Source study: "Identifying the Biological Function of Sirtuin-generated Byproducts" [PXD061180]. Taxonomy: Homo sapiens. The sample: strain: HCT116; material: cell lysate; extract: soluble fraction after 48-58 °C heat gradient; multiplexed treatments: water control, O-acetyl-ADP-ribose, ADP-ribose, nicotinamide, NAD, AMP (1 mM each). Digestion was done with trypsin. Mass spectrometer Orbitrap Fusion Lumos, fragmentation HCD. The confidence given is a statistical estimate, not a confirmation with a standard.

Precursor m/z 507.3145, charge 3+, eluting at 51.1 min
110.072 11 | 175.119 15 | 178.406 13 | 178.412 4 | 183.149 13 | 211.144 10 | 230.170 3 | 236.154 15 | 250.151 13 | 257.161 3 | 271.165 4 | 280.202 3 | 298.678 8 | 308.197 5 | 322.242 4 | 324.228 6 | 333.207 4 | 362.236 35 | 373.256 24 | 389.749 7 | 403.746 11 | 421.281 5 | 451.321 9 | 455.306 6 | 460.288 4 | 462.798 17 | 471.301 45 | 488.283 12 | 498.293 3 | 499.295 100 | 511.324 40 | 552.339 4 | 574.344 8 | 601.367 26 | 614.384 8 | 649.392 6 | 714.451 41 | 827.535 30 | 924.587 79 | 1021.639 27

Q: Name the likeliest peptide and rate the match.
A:
- (tmtpro)-GHPPLLLDVVR: 0.99

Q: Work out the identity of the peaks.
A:
110.072 → immonium H
175.119 → y1
183.149 → int. PL-CO
211.144 → int. PL
250.151 → b2++
257.161 → y2-NH3
298.678 → b3++
308.197 → int. PPL
324.228 → int. PLL
362.236 → b1
373.256 → y3
403.746 → b5++
421.281 → int. PPLL
460.288 → b6++
462.798 → y8++
471.301 → a2
488.283 → y4
499.295 → b2
511.324 → y9++
552.339 → int. PLLLD
574.344 → b8++
601.367 → y5
649.392 → int. PPLLLD
714.451 → y6
827.535 → y7
924.587 → y8
1021.639 → y9

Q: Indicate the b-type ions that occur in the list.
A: b1, b2, b3, b5, b6 and b8.